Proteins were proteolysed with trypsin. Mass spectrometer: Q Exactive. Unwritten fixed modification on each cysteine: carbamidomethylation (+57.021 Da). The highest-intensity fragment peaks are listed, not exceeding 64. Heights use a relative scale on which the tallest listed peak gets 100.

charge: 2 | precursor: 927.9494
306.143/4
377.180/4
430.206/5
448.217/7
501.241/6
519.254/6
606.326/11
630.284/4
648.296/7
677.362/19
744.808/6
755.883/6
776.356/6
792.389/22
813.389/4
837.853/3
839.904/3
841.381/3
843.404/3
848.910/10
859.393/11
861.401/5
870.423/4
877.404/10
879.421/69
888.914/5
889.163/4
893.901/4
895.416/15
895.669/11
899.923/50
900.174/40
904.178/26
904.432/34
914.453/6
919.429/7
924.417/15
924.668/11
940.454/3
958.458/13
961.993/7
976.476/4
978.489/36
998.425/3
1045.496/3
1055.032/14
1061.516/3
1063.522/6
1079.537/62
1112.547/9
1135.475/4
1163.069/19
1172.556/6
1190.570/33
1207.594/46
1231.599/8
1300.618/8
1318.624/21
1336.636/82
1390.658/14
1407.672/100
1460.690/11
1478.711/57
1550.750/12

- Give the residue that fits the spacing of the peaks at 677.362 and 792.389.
  They sit 115.027 apart, and that matches asparagine (N) with deamidation (residue mass 115.027).

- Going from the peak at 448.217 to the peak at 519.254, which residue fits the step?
  Peak-to-peak difference 71.037; matches alanine (A), residue mass 71.037.

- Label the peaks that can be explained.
  y6 606.326, y7 677.362, y8 792.389, y9 879.421, y10 978.489, y11 1079.537, y12 1207.594, y13 1336.636, y14 1407.672, y15 1478.711, y17^2 848.910, b3 306.143, b4 377.180, b5 448.217, b6 519.254, b7 648.296, b8 776.356, b9 877.404, b10 976.476, y12-NH3 1190.570, y13-H2O 1318.624, y14-NH3 1390.658, y15-H2O 1460.690, y17-H2O^2 839.904, b5-H2O 430.206, b6-H2O 501.241, b7-H2O 630.284, b9-H2O 859.393, b10-H2O 958.458, b11-H2O 1045.496, prec-NH3^2 919.429

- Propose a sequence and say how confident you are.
  #1 SAFAAAEQTVSN[Deamidated]AGSAIMK: 99%

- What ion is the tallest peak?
  At m/z 1407.672: y14, corresponding to the last 14 residues (AEQTVSNAGSAIMK), charge 1+.

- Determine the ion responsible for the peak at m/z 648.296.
  Peak m/z 648.296 -> b7: the first 7 residues (SAFAAAE), charge 1+.

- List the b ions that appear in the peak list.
  b3, b4, b5, b6, b7, b8, b9 and b10.